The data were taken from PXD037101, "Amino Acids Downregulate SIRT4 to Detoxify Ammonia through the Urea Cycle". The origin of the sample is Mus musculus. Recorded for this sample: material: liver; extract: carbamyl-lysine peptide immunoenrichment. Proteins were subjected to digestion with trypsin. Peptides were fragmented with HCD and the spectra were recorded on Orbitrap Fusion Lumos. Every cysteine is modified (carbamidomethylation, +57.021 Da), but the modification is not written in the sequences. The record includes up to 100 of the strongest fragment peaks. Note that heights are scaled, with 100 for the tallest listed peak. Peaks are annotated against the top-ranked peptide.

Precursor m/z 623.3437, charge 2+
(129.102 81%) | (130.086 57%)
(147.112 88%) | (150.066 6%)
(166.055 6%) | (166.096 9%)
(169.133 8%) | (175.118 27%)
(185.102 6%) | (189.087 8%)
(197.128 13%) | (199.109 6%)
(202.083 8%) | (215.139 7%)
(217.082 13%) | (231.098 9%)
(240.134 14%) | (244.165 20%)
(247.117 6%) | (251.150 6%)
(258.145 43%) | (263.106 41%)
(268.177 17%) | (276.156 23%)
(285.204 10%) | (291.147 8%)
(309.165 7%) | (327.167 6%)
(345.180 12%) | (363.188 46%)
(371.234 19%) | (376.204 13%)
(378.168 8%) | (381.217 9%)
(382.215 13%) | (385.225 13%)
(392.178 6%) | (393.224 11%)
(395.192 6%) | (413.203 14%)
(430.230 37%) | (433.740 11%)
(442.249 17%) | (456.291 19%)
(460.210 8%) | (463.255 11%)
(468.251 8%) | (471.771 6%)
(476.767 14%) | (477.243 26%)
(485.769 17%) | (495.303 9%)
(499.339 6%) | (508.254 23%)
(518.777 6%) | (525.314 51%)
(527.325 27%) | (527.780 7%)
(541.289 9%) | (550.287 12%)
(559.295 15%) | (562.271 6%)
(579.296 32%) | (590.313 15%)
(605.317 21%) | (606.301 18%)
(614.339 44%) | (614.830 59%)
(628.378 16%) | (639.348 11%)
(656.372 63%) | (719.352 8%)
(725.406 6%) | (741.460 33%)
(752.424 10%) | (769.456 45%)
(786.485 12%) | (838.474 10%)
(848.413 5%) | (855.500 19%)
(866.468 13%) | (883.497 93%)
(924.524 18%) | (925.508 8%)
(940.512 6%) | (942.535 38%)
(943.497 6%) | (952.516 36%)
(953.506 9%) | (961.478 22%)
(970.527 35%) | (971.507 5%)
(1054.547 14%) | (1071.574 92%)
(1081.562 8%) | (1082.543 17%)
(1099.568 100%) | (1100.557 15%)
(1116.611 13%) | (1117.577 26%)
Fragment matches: 147.112 is y1 +K; 276.156 is y2 +E; 363.188 is y3 +S; 590.313 is y5 +LN; 719.352 is y6 +E; 961.478 is y8 +LE; 1117.577 is y9 +R; 559.295 is y9 2+; 285.204 is b2 +KR; 527.325 is b4 +LE; 656.372 is b5 +E; 769.456 is b6 +L; 385.225 is b6 2+; 883.497 is b7 +N; 442.249 is b7 2+; 970.527 is b8 +S; 485.769 is b8 2+; 1099.568 is b9 +E; 550.287 is b9 2+; 129.102 is y1-H2O; 130.086 is y1-NH3; 258.145 is y2-H2O; 345.180 is y3-H2O; 460.210 is y4-NH3; 1100.557 is y9-NH3; 268.177 is b2-NH3; 639.348 is b5-NH3; 752.424 is b6-NH3; 866.468 is b7-NH3; 433.740 is b7-NH3 2+; 952.516 is b8-H2O; 953.506 is b8-NH3; 476.767 is b8-H2O 2+; 1081.562 is b9-H2O; 1082.543 is b9-NH3; 541.289 is b9-H2O 2+; 628.378 is a5; 741.460 is a6; 855.500 is a7; 942.535 is a8; 1071.574 is a9; 614.339 is parent-H2O 2+; 614.830 is parent-NH3 2+; 189.087 is internal-SE-CO; 202.083 is internal-NS; 217.082 is internal-SE
Candidate peptides:
#1 KRLEELNSEK, 0.99
PTMs: none; Molecular formula: C52H92N16O19; Precursor mass error: +0.3 ppm; Bond coverage: 8 of 9; Protein match: Glycogen debranching enzyme (Agl, F8VPN4); Precursor neutral mass: 1244.673 Da; Order not shown by the fragments: L3-E4